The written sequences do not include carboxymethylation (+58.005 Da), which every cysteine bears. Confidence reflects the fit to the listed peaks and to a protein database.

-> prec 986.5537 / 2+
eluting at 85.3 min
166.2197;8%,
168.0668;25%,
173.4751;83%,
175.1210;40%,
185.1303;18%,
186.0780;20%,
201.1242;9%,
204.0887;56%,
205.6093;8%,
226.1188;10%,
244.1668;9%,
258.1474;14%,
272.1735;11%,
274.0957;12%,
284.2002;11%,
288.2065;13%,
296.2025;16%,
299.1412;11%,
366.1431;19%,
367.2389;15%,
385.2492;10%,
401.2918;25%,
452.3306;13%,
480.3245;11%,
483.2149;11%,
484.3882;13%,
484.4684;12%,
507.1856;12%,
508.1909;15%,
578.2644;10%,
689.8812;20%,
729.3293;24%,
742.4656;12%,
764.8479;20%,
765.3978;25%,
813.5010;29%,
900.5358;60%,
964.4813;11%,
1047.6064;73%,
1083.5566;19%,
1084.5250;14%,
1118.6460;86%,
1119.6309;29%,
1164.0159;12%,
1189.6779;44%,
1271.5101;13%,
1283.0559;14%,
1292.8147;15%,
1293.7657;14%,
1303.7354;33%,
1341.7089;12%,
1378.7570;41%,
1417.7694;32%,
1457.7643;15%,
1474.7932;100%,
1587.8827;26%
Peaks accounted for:
ion	m/z
y(1) +R	175.1210
y(2) +I	288.2065
y(3) +I	401.2918
y(6) +NQV	742.4656
y(7) +A	813.5010
y(8) +S	900.5358
y(9) +F	1047.6064
y(10) +A	1118.6460
y(11) +A	1189.6779
y(12) +N	1303.7354
y(13) +N	1417.7694
y(14) +G	1474.7932
y(15) +L	1587.8827
b(2) +AL	185.1303
b(3) +V	284.2002
b(4) +T	385.2492
y(14)-NH3	1457.7643
b(4)-H2O	367.2389
b(5)-H2O	480.3245
int VT	201.1242
Candidate peptides:
1. ALVTLGNNAAFSANQVIIR (99%)
Modifications: none; Molecular formula: C87H146N26O26; Calculated mass: 1971.0902 Da; Error: +1.4 ppm; Matched intensity: 50%; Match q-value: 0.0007

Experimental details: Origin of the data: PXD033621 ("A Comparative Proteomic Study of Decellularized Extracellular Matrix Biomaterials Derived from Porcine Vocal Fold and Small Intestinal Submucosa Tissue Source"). The sample analysed here came from Sus scrofa. Recorded for this sample: material: small intestinal submucosa; treatment: decellularized (commercial). Protease: trypsin. MS/MS acquired on Orbitrap Fusion.